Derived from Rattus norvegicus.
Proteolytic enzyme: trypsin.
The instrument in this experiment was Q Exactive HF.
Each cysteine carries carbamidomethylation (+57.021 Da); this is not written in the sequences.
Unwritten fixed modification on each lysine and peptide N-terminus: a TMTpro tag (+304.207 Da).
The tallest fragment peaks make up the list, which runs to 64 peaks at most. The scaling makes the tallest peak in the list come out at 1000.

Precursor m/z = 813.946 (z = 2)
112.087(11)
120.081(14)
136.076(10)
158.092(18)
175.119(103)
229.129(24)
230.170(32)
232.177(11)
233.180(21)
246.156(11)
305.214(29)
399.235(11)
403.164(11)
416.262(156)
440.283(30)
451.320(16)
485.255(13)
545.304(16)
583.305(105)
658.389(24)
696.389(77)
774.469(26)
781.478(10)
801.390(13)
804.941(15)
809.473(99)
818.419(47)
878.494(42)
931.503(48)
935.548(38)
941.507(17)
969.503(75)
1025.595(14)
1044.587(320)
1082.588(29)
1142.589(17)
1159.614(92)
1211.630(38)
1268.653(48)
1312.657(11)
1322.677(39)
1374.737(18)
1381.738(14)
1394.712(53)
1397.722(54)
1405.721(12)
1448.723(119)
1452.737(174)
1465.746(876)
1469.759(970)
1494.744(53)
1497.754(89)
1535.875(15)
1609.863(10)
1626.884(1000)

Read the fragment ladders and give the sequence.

With m/z 813.946 and charge 2+, the precursor has a neutral mass of 1625.877 Da.

Here is the y series, read from the C-terminus and starting from water plus a proton (19.018):
y1 175.119: +156.101 = R
y2 246.156: +71.037 = A
y4 416.262: +170.106 = a gap (could be A + V, or G + L/I, in either order)
y5 545.304: +129.042 = E
y6 658.389: +113.085 = L/I
y7 818.419: +160.030 = C(+57.02)
y8 931.503: +113.084 = L/I
y9 1044.587: +113.084 = L/I
y10 1159.614: +115.027 = D
Interval from the last y ion to the full peptide (MH+): 467.27 = Y with the terminal +304.21

Start at 1.007 (a proton) and follow the b series from the N-terminus:
b2 583.305: +582.298 = a gap (could be D + Y, or F + M, or M + M(+15.99), after taking off the terminal +304.21, in either order)
b3 696.389: +113.084 = L/I
b4 809.473: +113.084 = L/I
b5 969.503: +160.030 = C(+57.02)
b6 1082.588: +113.085 = L/I
b7 1211.630: +129.042 = E
b8 1268.653: +57.023 = G
b9 1381.738: +113.085 = L/I
The gap from the last b ion to the whole peptide (MH+, less water) is 227.14, which corresponds to a gap (could be A + R, or L/I + N, or Q + V, in either order)

We match the spectrum to YDLLCLEGLAR, calculated mass 1625.877 Da. Telling L from I takes more than these masses.

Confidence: 99%
What each peak is: 175.119 -> y1; 246.156 -> y2; 416.262 -> y4; 545.304 -> y5; 658.389 -> y6; 818.419 -> y7; 931.503 -> y8; 1044.587 -> y9; 1159.614 -> y10; 583.305 -> b2; 696.389 -> b3; 809.473 -> b4; 969.503 -> b5; 1082.588 -> b6; 1211.630 -> b7; 1268.653 -> b8; 1381.738 -> b9; 158.092 -> y1-NH3; 229.129 -> y2-NH3; 399.235 -> y4-NH3; 801.390 -> y7-NH3; 1142.589 -> y10-NH3; 440.283 -> a1; 781.478 -> a4; 941.507 -> a5; 804.941 -> prec-H2O++; 1626.884 -> prec; 403.164 -> internal CLE; 112.087 -> imm. R-NH3; 136.076 -> imm. Y; 305.214 -> whole tag